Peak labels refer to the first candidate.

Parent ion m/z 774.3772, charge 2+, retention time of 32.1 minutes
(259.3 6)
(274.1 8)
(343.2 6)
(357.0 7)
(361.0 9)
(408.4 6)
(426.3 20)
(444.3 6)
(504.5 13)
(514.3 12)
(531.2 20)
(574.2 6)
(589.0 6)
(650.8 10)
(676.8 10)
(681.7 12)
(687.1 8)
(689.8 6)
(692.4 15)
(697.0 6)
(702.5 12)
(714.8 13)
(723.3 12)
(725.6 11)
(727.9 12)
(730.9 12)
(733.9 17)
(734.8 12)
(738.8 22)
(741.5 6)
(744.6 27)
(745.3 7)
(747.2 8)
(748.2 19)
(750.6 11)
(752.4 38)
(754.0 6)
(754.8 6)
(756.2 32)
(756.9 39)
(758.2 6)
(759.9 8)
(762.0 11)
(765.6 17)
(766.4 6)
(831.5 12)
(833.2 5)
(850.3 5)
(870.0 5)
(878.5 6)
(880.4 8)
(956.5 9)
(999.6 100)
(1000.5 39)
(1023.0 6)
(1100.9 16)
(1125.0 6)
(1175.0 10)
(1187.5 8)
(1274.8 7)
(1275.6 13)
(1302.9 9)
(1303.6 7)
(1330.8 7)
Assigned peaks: 274.1 -> b(2), 343.2 -> b(3)-H2O, 361.0 -> b(3), 531.2 -> b(5)-H2O, 574.2 -> y(5), 765.6 -> precursor-H2O++, 831.5 -> y(8), 956.5 -> b(10)-H2O, 999.6 -> y(10), 1000.5 -> y(10) 13C, 1187.5 -> y(12), 1274.8 -> y(13), 1302.9 -> b(13)
Putative peptide: C(+71.04)VSSTPAGSIEAQAR (prob. 0.70)

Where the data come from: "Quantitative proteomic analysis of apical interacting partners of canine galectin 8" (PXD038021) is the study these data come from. Taxonomy: Canis lupus familiaris. Experimental condition: treatment: GST-galectin 8 pull-down; extract: apical biotinylation and two-step affinity purification. Digestion protease: trypsin. Which instrument and fragmentation? LTQ Orbitrap Elite and CID. Fragments were measured at unit resolution, so match them within 0.5 m/z.